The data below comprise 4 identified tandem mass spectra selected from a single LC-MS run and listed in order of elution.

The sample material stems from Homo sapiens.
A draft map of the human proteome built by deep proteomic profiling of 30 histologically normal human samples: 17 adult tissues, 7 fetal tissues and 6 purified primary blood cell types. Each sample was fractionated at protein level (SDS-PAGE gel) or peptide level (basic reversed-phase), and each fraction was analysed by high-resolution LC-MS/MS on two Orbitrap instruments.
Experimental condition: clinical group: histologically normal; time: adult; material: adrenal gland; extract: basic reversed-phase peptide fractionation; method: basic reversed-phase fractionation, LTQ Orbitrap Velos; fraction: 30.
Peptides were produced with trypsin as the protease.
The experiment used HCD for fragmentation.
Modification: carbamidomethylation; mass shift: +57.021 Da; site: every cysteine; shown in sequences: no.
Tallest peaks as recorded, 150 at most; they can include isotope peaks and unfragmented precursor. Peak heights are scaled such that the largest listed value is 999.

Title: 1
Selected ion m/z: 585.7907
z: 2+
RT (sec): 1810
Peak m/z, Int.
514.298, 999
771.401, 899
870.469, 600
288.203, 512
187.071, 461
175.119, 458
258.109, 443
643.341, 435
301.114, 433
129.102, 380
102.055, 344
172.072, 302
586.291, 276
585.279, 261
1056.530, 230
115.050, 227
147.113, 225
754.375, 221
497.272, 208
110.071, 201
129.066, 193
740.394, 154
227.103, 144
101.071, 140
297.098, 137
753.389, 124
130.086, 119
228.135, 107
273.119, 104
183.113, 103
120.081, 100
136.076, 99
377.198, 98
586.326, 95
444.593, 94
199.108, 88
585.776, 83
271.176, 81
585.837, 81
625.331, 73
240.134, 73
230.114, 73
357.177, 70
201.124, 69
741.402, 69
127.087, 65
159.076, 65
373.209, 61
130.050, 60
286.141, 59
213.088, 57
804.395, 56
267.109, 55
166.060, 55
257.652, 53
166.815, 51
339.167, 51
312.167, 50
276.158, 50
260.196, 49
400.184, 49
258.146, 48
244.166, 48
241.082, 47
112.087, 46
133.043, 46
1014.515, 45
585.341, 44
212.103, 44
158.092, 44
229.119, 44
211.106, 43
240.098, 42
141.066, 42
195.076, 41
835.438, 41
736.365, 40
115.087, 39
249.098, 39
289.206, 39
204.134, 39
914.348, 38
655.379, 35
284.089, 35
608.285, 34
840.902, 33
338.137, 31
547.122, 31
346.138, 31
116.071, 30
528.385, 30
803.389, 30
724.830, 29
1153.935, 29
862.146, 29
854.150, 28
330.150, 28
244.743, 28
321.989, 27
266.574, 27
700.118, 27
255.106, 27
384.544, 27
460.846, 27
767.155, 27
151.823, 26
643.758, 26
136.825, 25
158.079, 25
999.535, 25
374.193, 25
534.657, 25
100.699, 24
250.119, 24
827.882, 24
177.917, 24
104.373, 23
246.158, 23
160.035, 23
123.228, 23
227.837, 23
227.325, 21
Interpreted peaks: 175.119 = y1 +R, 288.203 = y2 +L, 514.298 = y4 +PE, 643.341 = y5 +E, 771.401 = y6 +Q, 870.469 = y7 +V, 1056.530 = y9 +GE, 115.050 = b1 +(carb)-A, 172.072 = b2 +G, 301.114 = b3 +E, 400.184 = b4 +V, 158.092 = y1-NH3, 271.176 = y2-NH3, 497.272 = y4-NH3, 625.331 = y5-H2O, 753.389 = y6-H2O, 754.375 = y6-NH3, 377.198 = y6-H2O++, 273.119 = a3, 159.076 = GE-CO internal, 187.071 = GE internal, 199.108 = EP-CO internal, 201.124 = EV-CO internal, 211.106 = EV-H2O internal, 227.103 = EP internal, 228.135 = VQ internal, 229.119 = EV internal, 230.114 = QE-CO internal, 240.098 = QE-H2O internal, 258.109 = QE internal, 286.141 = GEV internal, 339.167 = EVQ-H2O internal, 357.177 = EVQ internal, 101.071 = Q immonium, 102.055 = E immonium, 112.087 = R-NH3 immonium, 289.206 = y2 M+1
Candidate: (carb)-AGEVQEPELR, probability 0.99
PTMs: carbamylation on the N-terminus
Elemental formula: C48H79N15O19
Matched intensity: 62%
Backbone bonds with an ion: 8 of 9
Order not fixed by the main ion series: P7-E8

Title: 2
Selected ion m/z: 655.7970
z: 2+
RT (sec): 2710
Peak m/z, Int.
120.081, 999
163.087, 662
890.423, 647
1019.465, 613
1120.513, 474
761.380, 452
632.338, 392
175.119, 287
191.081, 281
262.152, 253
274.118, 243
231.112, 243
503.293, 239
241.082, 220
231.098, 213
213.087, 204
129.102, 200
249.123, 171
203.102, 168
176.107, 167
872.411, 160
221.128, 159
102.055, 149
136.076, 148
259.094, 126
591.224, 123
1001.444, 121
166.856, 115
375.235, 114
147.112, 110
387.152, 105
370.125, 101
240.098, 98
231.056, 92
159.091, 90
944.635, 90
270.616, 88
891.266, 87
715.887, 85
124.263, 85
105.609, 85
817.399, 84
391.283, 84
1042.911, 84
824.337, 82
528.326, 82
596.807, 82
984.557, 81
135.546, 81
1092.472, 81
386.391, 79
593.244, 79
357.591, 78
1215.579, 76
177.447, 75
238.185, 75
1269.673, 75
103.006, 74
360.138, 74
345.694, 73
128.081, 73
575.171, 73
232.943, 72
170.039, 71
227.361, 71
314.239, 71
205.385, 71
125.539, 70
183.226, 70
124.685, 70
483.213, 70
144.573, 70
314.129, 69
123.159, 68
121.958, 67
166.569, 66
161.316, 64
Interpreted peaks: 175.119 = y1 +R, 262.152 = y2 +S, 375.235 = y3 +L, 503.293 = y4 +Q, 632.338 = y5 +E, 761.380 = y6 +E, 890.423 = y7 +E, 1019.465 = y8 +E, 1120.513 = y9 +T, 191.081 = b1 +(carb)-F, 872.411 = y7-H2O, 274.118 = b2-H2O, 163.087 = a1, 203.102 = TE-CO internal, 213.087 = TE-H2O internal, 231.098 = TE internal, 241.082 = EE-H2O internal, 259.094 = EE internal, 360.138 = TEE internal, 387.152 = EEQ internal, 102.055 = E immonium, 120.081 = F immonium
Candidate: (carb)-FTEEEEQLSR, probability 0.99
PTMs: carbamylation on the N-terminus
Elemental formula: C54H83N15O23
Matched intensity: 58%
Backbone bonds with an ion: 9 of 9
Order not fixed by the main ion series: none

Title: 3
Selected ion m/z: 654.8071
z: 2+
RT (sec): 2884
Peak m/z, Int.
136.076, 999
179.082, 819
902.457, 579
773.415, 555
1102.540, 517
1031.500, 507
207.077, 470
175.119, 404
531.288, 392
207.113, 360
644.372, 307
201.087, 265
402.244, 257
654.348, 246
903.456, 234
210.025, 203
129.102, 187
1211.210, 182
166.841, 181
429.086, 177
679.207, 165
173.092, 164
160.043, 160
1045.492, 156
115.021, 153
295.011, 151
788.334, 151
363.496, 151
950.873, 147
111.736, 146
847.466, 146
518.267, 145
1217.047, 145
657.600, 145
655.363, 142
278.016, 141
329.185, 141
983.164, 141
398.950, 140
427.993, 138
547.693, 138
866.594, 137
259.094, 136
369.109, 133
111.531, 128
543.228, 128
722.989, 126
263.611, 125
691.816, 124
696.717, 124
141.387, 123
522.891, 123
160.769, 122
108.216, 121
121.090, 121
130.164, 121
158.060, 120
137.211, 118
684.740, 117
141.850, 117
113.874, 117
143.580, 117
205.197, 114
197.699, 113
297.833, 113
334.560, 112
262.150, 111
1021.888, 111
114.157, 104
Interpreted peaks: 175.119 = y1 +R, 402.244 = y3 +QV, 531.288 = y4 +E, 644.372 = y5 +L, 773.415 = y6 +E, 902.457 = y7 +E, 1031.500 = y8 +E, 1102.540 = y9 +A, 207.077 = b1 +(carb)-Y, 179.082 = a1, 173.092 = AE-CO internal, 201.087 = AE internal, 259.094 = EE internal, 136.076 = Y immonium, 903.456 = y7 M+1
Candidate: (carb)-YAEEELEQVR, probability 0.99
PTMs: carbamylation on the N-terminus
Elemental formula: C55H85N15O22
Matched intensity: 46%
Backbone bonds with an ion: 8 of 9
Order not fixed by the main ion series: Q8-V9

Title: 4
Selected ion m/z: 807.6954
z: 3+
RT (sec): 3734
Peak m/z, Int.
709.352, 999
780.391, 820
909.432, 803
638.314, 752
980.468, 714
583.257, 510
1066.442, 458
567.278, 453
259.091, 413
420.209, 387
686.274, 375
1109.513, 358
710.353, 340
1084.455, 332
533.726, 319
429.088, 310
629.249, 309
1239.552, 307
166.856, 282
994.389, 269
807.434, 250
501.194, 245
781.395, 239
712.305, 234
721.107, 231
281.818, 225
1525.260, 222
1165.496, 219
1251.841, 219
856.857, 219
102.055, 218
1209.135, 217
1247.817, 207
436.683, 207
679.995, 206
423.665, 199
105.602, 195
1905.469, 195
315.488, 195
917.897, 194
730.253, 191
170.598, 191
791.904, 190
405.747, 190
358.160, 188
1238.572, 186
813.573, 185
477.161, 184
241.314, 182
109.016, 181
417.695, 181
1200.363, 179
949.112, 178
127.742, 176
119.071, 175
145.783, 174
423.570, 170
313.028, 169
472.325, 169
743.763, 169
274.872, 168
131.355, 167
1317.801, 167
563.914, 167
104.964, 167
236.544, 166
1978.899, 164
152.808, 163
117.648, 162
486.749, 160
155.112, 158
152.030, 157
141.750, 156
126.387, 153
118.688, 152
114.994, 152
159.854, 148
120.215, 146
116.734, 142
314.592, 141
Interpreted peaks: 420.209 = y4, 567.278 = y5 +F, 638.314 = y6 +A, 709.352 = y7 +A, 780.391 = y8 +A, 909.432 = y9 +E, 980.468 = y10 +A, 1109.513 = y11 +E, 501.194 = b5, 629.249 = b6 +Q, 686.274 = b7 +G, 1084.455 = b11, 1066.442 = b11-H2O, 358.160 = VEE internal, 102.055 = E immonium, 710.353 = y7 M+1, 781.395 = y8 M+1
Candidate: DGAEQQGPEATVEEAEAAAFGSEK, probability 0.99
PTMs: none
Elemental formula: C100H153N27O43
Matched intensity: 39%
Backbone bonds with an ion: 12 of 23
Order not fixed by the main ion series: D1-Q5, P8-T11, V12-E13, G21-K24